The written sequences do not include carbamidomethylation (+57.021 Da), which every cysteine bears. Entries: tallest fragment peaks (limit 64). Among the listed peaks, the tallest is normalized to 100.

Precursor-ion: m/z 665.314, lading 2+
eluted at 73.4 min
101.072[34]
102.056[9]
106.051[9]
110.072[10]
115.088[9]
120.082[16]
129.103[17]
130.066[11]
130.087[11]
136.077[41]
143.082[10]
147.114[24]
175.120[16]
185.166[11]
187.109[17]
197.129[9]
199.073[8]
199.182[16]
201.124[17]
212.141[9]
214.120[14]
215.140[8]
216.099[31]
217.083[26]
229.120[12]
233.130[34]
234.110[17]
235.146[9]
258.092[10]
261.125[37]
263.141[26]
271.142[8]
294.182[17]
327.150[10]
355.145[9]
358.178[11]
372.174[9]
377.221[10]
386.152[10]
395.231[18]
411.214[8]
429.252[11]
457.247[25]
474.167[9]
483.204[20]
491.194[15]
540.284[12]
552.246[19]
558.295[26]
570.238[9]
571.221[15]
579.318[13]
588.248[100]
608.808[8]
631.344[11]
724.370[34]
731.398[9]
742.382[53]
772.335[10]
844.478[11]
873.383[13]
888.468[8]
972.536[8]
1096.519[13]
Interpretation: YPPVTPSPPCQS
Posterior probability: 99%
Elemental formula: C59H88N14O19S
Backbone bonds with an ion: 8 of 11
Source protein: Small proline-rich protein 2A (SPRR2A, P35326)
Organism: Homo sapiens
Residues the ladder does not order: Y1-P2, P6-S7, P9-C10
Ions assigned:
imm. Q	101.072
y1	106.051
imm. Y	136.077
int PV	197.129
int VT	201.124
y2-H2O	216.099
y2-NH3	217.083
a2	233.130
y2	234.110
int PC	258.092
b2	261.125
int PPV	294.182
int PPC	355.145
b3	358.178
int PCQ	386.152
int PPVT	395.231
a4	429.252
b4	457.247
y4-NH3	474.167
int PPCQ	483.204
y4	491.194
b5-H2O	540.284
b5	558.295
y5-H2O	570.238
y5-NH3	571.221
int PPVTPS	579.318
y5	588.248
b7-H2O	724.370
b7	742.382
y7	772.335
y8	873.383
b10	1096.519

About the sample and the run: The analysed material came from Homo sapiens. Conditions of this sample: material: saliva; clinical group: healthy; fraction: 1. Precursor fragmentation: HCD.